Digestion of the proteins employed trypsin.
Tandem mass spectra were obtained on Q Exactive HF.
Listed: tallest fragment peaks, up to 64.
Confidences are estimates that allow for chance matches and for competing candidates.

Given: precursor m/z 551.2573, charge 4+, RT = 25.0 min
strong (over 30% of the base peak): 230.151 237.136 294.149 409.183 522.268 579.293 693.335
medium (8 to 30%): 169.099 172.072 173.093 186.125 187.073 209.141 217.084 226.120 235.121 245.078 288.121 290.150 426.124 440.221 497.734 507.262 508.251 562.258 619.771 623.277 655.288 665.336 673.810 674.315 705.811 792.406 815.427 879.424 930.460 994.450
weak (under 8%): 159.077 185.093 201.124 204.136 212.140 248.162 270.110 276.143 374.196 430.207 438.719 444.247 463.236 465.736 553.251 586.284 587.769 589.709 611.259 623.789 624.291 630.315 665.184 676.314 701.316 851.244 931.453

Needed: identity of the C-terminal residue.
Lysine, written K.

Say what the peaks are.
y2 294.149
y4 508.251
y5 623.277
y8 879.424
y8 2+ 440.221
y9 994.450
y9 2+ 497.734
y10 2+ 562.258
y11 2+ 619.771
y12 2+ 655.288
y13 2+ 705.811
b2 237.136
b4 409.183
b5 522.268
b6 579.293
b6 2+ 290.150
b7 693.335
b8 792.406
y2-CH4SO 230.151
y4-CH4SO 444.247
y6-CH4SO 630.315
y8-CH4SO 815.427
y9-CH4SO 930.460
y9-CH4SO 2+ 465.736
y10-H2O 2+ 553.251
y11-CH4SO 2+ 587.769
y11-NH3 2+ 611.259
y13-CH4SO 2+ 673.810
b3-H2O 276.143
b7-NH3 676.314
b9-NH3 2+ 438.719
a2 209.141
a7 665.336
internal AD-CO 159.077
internal GN 172.072
internal TA 173.093
internal GK 186.125
internal AD 187.073
internal VT 201.124
internal DE-CO 217.084
internal DE 245.078
internal TAD-H2O 270.110
internal TAD 288.121
y13-CH4SO 2+ isotope 674.315

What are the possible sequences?
HVGDLGNVTADEN[+0.9840]GKADVDM[+15.9949]K
Estimated confidence: 0.99

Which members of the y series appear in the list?
y2, y4, y5, y8, y9, y10, y11, y12 and y13.